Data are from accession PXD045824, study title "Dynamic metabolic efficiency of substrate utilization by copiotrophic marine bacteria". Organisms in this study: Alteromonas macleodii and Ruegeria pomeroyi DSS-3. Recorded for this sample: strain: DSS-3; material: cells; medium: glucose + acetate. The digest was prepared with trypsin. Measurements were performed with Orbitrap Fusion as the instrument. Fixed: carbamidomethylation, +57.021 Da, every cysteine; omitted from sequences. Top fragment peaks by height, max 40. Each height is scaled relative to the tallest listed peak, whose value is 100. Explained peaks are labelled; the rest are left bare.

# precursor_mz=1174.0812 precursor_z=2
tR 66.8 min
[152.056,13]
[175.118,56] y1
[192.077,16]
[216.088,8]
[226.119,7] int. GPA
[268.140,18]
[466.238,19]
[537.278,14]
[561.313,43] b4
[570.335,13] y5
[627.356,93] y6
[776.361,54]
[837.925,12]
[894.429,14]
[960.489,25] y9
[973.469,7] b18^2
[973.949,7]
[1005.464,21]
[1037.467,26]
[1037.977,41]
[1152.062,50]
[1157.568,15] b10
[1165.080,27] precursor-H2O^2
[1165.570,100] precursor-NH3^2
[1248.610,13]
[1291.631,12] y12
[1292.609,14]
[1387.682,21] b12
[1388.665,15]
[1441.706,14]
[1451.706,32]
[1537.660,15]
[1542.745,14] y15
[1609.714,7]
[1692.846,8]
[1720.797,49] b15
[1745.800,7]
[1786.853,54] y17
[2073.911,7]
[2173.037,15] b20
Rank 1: IYQRPFGGHTTEFGEGPAVQR [0.90]
PTMs: none
Formula: C105H155N31O31
Theoretical neutral mass: 2346.1505 Da
Matched intensity: 55%
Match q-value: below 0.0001
Protein match: Succinate dehydrogenase flavoprotein subunit (sdhA, Q5LXE8)
Observed mass: 2346.148 Da